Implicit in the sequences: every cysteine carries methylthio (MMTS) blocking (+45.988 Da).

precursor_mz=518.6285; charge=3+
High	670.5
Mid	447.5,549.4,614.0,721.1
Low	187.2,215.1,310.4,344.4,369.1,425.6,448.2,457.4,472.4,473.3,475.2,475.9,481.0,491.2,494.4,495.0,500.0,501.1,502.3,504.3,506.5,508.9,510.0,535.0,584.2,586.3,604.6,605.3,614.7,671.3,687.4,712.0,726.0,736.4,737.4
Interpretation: ITIEFTIPHDVIR (prob. 0.99)
Monoisotopic mass: 1552.8613 Da
Precursor error: +1.5 ppm
Bond coverage: 7 of 12
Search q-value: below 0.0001
Taxon: Bemisia tabaci
Neutral mass: 1552.864 Da
Peak annotations: 736.4 y6, 425.6 y7(2+), 475.9 y8(2+), 549.4 y9(2+), 614.0 y10(2+), 670.5 y11(2+), 447.5 y11(3+), 721.1 y12(2+), 215.1 b2, 457.4 b4, 310.4 b3-H2O, 586.3 b5-H2O, 187.2 a2, 737.4 y6 iso1

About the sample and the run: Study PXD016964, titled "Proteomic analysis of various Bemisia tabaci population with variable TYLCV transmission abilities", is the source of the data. The sample material stems from Bemisia tabaci. Experimental condition: material: whole adult insects; medium: cotton seedlings. Protease: trypsin. The instrument was LTQ Orbitrap Velos. Low-resolution MS/MS; allow 0.5 m/z on fragment masses.